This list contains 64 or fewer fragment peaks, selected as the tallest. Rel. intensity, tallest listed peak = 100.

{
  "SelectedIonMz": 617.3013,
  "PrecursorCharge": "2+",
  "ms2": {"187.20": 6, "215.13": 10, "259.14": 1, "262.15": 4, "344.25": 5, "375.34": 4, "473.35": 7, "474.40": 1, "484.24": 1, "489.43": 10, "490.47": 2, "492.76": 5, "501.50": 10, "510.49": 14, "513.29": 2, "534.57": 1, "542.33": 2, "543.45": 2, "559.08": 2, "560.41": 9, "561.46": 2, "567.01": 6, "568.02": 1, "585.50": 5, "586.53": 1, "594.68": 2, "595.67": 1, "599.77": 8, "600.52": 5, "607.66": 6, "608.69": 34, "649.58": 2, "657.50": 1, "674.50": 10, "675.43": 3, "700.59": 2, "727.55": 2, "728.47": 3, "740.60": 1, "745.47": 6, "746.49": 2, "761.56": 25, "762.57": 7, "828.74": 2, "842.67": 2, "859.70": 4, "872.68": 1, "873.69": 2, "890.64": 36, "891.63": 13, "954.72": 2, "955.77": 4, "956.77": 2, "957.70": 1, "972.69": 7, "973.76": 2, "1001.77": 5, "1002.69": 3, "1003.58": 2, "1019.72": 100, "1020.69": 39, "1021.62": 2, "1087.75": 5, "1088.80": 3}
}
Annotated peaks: 262.15 is y2 | 375.34 is y3 | 489.43 is y4 | 674.50 is y6 | 761.56 is y7 | 890.64 is y8 | 1019.72 is y9 | 510.49 is y9++ | 567.01 is y10++ | 215.13 is b2 | 344.25 is b3 | 473.35 is b4 | 745.47 is b7 | 972.69 is b9 | 1087.75 is b10 | 501.50 is y9-H2O++ | 727.55 is b7-H2O | 728.47 is b7-NH3 | 187.20 is a2 | 560.41 is y5 or b5 | 608.69 is p-H2O++ | 474.40 is b4 isotope | 490.47 is y4 isotope | 675.43 is y6 isotope | 746.49 is b7 isotope | 762.57 is y7 isotope | 891.63 is y8 isotope | 973.76 is b9 isotope | 1020.69 is y9 isotope | 1088.80 is b10 isotope
Proposed sequence: TLEESNANLDK, probability 99%
Modified residues: none
Calculated mass: 1232.5885 Da
Error: -0.3 ppm
Share of listed intensity explained: 82%
Backbone bonds with an ion: 9 of 10
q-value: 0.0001

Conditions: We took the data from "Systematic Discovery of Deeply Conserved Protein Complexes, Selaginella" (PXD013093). Taxon: Selaginella moellendorffii. The protein sample was treated with trypsin for digestion. Instrument | Orbitrap Fusion Lumos. Expect fragment mass errors of up to 0.5 m/z.